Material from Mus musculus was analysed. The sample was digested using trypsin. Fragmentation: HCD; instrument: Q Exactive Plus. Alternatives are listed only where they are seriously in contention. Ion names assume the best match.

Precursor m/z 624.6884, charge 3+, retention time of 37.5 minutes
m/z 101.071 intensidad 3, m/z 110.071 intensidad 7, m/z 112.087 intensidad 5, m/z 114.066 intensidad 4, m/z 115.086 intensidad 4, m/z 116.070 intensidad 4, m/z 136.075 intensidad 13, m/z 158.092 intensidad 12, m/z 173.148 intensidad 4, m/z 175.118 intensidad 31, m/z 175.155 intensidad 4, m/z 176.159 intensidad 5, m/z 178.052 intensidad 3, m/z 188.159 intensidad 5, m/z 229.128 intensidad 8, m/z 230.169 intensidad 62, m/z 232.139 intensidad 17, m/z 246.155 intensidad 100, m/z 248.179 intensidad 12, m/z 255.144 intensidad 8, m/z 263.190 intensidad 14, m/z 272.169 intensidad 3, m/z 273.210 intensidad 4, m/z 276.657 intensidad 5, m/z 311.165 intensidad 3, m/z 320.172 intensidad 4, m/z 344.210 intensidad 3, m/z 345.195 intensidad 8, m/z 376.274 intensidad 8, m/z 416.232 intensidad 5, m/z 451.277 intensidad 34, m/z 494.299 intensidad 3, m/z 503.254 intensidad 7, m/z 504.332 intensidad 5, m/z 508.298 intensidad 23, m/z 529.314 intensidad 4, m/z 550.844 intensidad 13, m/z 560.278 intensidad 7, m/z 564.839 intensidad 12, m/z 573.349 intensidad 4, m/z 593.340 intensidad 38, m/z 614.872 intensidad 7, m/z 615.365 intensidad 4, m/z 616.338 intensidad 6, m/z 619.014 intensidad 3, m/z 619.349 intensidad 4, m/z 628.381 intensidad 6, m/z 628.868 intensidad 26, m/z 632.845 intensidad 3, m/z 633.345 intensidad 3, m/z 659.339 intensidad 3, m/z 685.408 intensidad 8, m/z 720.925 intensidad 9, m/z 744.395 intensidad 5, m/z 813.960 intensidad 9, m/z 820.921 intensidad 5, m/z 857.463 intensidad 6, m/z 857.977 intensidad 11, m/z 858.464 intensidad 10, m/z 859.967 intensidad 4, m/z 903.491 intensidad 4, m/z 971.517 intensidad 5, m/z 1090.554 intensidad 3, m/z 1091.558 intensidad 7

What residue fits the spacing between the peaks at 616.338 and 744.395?
Subtraction gives 128.057, which matches the residue mass of glutamine (Q) (128.059).

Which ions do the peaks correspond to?
y1 +R (175.118) | y2 +A (246.155) | y5 +AAD (503.254) | y6 +L (616.338) | y7 +Q (744.395) | y9 +NI (971.517) | b4++ (451.277) | b5++ +N (508.298) | b6++ +I (564.839) | b7++ +Q (628.868) | b8++ +L (685.408) | b9++ +A (720.925) | b11++ +AD (813.960) | y1-NH3 (158.092) | y2-NH3 (229.128) | a1 (273.210) | prec-NH3+++ (619.014) | Q immonium (101.071) | R-NH3 immonium (112.087) | tag ion (230.169) | prec-NH3+++ isotope (619.349)

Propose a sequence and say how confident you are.
[TMT6plex]-AK[TMT6plex]QDNIQLAADAR (fairly confident)